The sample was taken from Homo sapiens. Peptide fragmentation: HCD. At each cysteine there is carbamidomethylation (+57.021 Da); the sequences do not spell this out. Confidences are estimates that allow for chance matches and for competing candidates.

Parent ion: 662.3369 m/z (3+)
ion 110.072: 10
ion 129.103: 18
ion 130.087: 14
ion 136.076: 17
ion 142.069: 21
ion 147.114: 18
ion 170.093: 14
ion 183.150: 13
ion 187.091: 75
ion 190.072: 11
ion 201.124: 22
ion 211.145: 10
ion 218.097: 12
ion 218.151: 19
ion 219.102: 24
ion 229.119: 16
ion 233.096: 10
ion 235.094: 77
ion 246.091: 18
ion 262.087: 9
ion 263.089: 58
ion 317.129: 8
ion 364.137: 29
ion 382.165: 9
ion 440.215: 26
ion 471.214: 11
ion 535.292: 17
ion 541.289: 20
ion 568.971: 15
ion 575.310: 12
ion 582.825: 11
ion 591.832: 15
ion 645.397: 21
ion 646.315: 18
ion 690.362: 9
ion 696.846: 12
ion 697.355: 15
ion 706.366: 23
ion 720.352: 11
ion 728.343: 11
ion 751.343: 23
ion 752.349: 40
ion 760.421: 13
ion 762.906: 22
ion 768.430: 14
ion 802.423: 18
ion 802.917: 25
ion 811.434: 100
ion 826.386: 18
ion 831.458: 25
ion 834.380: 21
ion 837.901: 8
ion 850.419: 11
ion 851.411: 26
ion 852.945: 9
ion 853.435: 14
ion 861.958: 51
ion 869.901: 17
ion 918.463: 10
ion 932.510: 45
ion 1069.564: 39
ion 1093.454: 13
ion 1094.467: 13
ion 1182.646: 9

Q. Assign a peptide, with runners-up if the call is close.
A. MMTPINDLHTADSLNLAK [99%]

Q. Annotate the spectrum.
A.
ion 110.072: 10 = immonium H
ion 129.103: 18 = y1-H2O
ion 130.087: 14 = y1-NH3
ion 136.076: 17 = unknown
ion 142.069: 21 = unknown
ion 147.114: 18 = y1
ion 170.093: 14 = unknown
ion 183.150: 13 = internal PI-CO
ion 187.091: 75 = unknown
ion 190.072: 11 = unknown
ion 201.124: 22 = y2-NH3
ion 211.145: 10 = internal PI
ion 218.097: 12 = unknown
ion 218.151: 19 = y2
ion 219.102: 24 = unknown
ion 229.119: 16 = internal DL
ion 233.096: 10 = internal MT
ion 235.094: 77 = a2
ion 246.091: 18 = unknown
ion 262.087: 9 = unknown
ion 263.089: 58 = b2
ion 317.129: 8 = unknown
ion 364.137: 29 = b3
ion 382.165: 9 = unknown
ion 440.215: 26 = internal PIND
ion 471.214: 11 = unknown
ion 535.292: 17 = y10^2
ion 541.289: 20 = y15^3
ion 568.971: 15 = unknown
ion 575.310: 12 = unknown
ion 582.825: 11 = y11-H2O^2
ion 591.832: 15 = y11^2
ion 645.397: 21 = y6
ion 646.315: 18 = unknown
ion 690.362: 9 = internal PINDLH
ion 696.846: 12 = unknown
ion 697.355: 15 = y13-H2O^2
ion 706.366: 23 = y13^2
ion 720.352: 11 = unknown
ion 728.343: 11 = unknown
ion 751.343: 23 = unknown
ion 752.349: 40 = unknown
ion 760.421: 13 = y7
ion 762.906: 22 = y14^2
ion 768.430: 14 = unknown
ion 802.423: 18 = y15-H2O^2
ion 802.917: 25 = y15-NH3^2
ion 811.434: 100 = y15^2
ion 826.386: 18 = unknown
ion 831.458: 25 = y8
ion 834.380: 21 = unknown
ion 837.901: 8 = unknown
ion 850.419: 11 = unknown
ion 851.411: 26 = unknown
ion 852.945: 9 = y16-H2O^2
ion 853.435: 14 = y16-NH3^2
ion 861.958: 51 = y16^2
ion 869.901: 17 = unknown
ion 918.463: 10 = y17-H2O^2
ion 932.510: 45 = y9
ion 1069.564: 39 = y10
ion 1093.454: 13 = unknown
ion 1094.467: 13 = unknown
ion 1182.646: 9 = y11